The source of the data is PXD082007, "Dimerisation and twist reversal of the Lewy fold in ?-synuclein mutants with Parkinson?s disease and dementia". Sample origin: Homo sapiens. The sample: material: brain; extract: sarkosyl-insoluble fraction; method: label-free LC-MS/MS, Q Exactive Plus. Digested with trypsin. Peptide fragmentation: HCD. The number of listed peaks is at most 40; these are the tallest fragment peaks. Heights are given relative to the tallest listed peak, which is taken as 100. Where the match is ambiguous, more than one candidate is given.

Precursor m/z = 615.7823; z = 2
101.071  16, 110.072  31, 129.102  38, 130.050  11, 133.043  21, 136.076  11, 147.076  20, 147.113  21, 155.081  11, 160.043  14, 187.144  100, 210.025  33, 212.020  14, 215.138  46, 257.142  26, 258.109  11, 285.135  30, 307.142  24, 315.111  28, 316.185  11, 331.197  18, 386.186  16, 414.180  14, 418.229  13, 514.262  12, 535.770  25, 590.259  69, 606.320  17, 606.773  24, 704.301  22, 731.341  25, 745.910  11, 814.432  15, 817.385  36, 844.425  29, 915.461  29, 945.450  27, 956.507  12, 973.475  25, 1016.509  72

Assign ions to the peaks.
m/z 590.26: y5
m/z 129.10: y1-18
m/z 817.39: y7
m/z 315.11: b3
m/z 973.48: y9
m/z 535.77: y10^2
m/z 307.14: y2
m/z 606.77: precursor-18^2
m/z 704.30: y6
m/z 147.11: y1
m/z 133.04: a1
m/z 386.19: a4
m/z 414.18: b4

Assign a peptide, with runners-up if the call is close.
{"C(+57.02)PGVINPGEC(+57.02)K": "99%"}